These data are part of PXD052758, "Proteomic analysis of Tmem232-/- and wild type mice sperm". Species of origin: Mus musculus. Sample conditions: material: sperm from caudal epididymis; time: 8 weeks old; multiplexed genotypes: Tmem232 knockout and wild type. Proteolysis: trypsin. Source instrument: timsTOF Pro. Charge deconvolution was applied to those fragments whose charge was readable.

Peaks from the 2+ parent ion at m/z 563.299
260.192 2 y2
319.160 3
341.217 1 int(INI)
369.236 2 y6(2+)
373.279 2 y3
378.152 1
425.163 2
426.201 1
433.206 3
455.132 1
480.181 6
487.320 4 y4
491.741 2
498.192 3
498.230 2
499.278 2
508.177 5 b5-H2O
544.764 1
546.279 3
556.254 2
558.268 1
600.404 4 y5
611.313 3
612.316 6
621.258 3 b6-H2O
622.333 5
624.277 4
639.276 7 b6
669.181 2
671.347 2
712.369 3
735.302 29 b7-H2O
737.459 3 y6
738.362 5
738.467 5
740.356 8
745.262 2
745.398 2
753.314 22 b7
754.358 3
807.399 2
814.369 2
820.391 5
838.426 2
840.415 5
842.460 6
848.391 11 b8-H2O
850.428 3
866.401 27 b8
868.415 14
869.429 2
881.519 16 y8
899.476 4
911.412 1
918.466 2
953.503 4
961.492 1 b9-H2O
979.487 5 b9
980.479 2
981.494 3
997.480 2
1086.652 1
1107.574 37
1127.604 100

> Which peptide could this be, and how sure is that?
EDGSHINIIK, high